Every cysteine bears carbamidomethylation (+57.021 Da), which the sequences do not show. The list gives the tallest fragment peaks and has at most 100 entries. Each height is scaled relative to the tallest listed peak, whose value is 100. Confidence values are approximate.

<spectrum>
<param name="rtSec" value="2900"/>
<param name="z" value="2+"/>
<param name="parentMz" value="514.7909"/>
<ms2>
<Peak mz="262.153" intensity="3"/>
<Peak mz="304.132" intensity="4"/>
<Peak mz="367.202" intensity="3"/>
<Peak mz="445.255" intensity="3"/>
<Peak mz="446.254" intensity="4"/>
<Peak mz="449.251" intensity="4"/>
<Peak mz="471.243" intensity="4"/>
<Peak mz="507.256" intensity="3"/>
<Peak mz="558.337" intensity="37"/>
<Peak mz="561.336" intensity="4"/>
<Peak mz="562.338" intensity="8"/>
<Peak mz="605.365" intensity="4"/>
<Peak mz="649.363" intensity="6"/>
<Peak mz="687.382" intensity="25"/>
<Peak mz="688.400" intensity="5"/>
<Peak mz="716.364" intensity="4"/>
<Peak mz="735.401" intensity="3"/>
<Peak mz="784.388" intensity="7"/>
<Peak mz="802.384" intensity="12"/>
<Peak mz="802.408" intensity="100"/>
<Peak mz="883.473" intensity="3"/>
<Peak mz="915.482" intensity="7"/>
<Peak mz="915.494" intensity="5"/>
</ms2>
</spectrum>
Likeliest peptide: LIDELQAAR, probability 99%
Chemical formula: C44H77N13O15 | Calculated monoisotopic mass: 1027.5662 Da | Explained intensity: 72% | Bond coverage: 5 of 8 | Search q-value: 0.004 | Precursor neutral mass: 1027.567 Da | Order not shown by the fragments: Q6-R9
Fragment ions: y4 = 445.255; y8-H2O++ = 449.251; b4 = 471.243; y5 = 558.337; y6 = 687.382; y7-H2O = 784.388; y7 = 802.408; y8 = 915.494

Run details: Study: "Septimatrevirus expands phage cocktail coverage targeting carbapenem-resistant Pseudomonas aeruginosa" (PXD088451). Proteins extracted in SDT buffer at 95°C, FASP digestion with trypsin, peptides extracted with formic acid/acetonitrile into PEG-preloaded vials; nanoLC (RSLC, 2-column, 108 min) DDA on timsTOF HT. Protein cleavage by trypsin. Analysis was carried out on timsTOF HT.